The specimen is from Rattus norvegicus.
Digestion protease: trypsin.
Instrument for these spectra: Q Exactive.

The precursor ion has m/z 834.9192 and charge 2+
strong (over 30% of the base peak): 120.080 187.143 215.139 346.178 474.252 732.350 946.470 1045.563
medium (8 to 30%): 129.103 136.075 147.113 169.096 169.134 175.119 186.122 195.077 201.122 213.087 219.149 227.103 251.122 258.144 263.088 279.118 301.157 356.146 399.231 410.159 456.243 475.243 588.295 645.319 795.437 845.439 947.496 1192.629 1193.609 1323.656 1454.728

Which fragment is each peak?
immonium F at 120.080; y1-H2O at 129.103; y1 at 147.113; a2 at 187.143; VT internal at 201.122; b2 at 215.139; MF-CO internal at 251.122; y2-H2O at 258.144; MM internal at 263.088; MF internal at 279.118; b3 at 346.178; MMF internal at 410.159; y4-H2O at 456.243; y4 at 474.252; y5 at 588.295; y6 at 645.319; y7 at 732.350; y8 at 845.439; y9 at 946.470; y10 at 1045.563; y11 at 1192.629; y12 at 1323.656; y13 at 1454.728

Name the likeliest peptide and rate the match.
TLMMFVTISGNPTEK (confident, 99%)

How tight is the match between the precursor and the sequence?
The mass error is -1.4 ppm, as the calculated m/z is 834.9204.